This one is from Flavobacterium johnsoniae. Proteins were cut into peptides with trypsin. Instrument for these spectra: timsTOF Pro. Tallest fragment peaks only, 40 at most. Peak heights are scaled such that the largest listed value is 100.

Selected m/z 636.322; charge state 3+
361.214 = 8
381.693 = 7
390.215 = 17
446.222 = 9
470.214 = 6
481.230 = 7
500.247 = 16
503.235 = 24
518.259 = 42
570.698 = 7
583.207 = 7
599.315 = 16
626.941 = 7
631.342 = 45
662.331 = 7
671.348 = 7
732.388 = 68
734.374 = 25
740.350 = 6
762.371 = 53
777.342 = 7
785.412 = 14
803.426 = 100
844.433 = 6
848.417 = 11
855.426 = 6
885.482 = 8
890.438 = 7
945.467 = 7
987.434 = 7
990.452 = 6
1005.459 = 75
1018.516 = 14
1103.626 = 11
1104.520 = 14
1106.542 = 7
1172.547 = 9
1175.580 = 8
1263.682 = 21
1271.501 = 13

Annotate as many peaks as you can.
y(4) at 518.259, y(5) at 631.342, y(6) at 732.388, y(7) at 803.426, b(4) at 500.247, b(5) at 599.315, b(6) at 762.371, b(6)^2+ at 381.693, b(7) at 890.438, b(8) at 1005.459, b(8)^2+ at 503.235, b(10) at 1175.580, y(7)-H2O at 785.412

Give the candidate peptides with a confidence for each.
LDRDVYQDVATIDVER (almost certain)

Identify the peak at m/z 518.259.
For m/z 518.259, the assignment is y(4): the last 4 residues (DVER), charge 1+.